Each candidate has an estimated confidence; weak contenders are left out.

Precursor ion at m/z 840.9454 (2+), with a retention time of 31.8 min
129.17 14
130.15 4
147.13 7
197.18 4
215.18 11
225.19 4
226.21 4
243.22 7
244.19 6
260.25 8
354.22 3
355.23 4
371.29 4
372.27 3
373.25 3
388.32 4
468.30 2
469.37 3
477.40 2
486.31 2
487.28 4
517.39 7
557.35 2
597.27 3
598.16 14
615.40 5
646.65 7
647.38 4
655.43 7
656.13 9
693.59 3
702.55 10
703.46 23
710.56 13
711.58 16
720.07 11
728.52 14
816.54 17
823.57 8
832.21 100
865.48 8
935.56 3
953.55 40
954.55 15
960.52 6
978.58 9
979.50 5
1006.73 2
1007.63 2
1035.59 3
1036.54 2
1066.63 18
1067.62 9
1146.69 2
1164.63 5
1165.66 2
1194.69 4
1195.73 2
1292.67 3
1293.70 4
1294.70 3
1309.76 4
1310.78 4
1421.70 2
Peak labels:
  147.13 y1 +K
  260.25 y2 +L
  388.32 y3 +Q
  517.39 y4 +E
  703.46 y6 +GE
  816.54 y7 +L
  953.55 y8 +H
  477.40 y8(2+)
  1066.63 y9 +I
  1194.69 y10 +K
  598.16 y10(2+)
  1309.76 y11 +D
  655.43 y11(2+)
  720.07 y12(2+) +E
  372.27 b3 +ELE
  487.28 b4 +D
  615.40 b5 +K
  728.52 b6 +I
  865.48 b7 +H
  978.58 b8 +L
  1035.59 b9 +G
  1164.63 b10 +E
  1293.70 b11 +E
  129.17 y1-H2O
  371.29 y3-NH3
  935.56 y8-H2O
  1292.67 y11-NH3
  225.19 b2-H2O
  354.22 b3-H2O
  355.23 b3-NH3
  469.37 b4-H2O
  597.27 b5-H2O
  710.56 b6-H2O
  960.52 b8-H2O
  1146.69 b10-H2O
  702.55 b12-H2O(2+)
  215.18 a2
  832.21 parent-H2O(2+)
  954.55 y8 13C
  979.50 b8 13C
  1036.54 b9 13C
  1067.62 y9 13C
  1165.66 b10 13C
  1195.73 y10 13C
  1294.70 b11 13C
  1310.78 y11 13C
Ranked matches:
#1 ELEDKIHLGEEQLK - 0.99
Modified residues: none
Molecular formula: C73H121N19O26
Error: +1.9 ppm
Cleavages seen: 12 of 13
Taxon: Mus musculus
Residues whose order the peaks leave open: E1-L2

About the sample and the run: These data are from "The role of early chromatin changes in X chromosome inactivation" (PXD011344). The analysed material came from Mus musculus. Sample details: strain: TX1072 female embryonic stem cell line or derived clone; material: embryonic stem cell nuclear extract; extract: anti-FLAG immunoprecipitation, on-bead digest. Peptides were generated by digestion with trypsin. The peptide ions were fragmented by HCD; the mass spectrometer was Orbitrap Fusion. The fragment scans are low resolution (about ±0.5 m/z).